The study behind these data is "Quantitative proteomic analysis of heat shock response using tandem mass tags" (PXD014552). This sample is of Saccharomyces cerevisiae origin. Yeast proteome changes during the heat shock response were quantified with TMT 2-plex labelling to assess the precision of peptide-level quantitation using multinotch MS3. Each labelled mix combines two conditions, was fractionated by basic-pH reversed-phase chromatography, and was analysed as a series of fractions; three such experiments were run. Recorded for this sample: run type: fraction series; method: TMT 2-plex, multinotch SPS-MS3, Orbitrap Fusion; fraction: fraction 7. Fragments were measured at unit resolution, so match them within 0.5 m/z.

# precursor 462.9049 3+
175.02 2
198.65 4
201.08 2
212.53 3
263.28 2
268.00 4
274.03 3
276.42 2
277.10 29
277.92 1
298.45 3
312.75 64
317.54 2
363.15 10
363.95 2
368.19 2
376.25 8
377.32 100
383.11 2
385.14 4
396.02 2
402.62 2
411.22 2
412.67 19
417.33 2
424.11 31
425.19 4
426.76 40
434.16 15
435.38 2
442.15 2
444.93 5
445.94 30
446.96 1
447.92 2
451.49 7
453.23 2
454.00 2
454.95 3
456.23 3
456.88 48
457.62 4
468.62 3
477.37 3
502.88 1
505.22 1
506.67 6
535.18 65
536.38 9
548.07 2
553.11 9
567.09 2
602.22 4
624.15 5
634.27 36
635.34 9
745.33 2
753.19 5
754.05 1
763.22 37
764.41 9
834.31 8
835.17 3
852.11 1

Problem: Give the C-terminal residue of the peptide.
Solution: Residue: arginine (R).

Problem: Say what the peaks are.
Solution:
175.02,y1 +R
274.03,y2 +V
434.16,y3 +C(cam)
535.18,y4 +T
634.27,y5 +V
763.22,y6 +E
424.11,b2 +(tmt)-GH
212.53,b2++
553.11,b3 +E
277.10,b3++
624.15,b4 +A
312.75,b4++
753.19,b5 +E
377.32,b5++
426.76,b6++ +V
477.37,b7++ +T
456.88,parent-H2O+++
425.19,b2 isotope
536.38,y4 isotope
635.34,y5 isotope
754.05,b5 isotope
764.41,y6 isotope

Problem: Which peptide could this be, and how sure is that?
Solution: (tmt)-GHEAEVTC(cam)VR [firm, 99%]

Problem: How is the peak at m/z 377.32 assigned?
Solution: m/z 377.32 = b5++; the first 5 residues (GHEAE), charge 2+.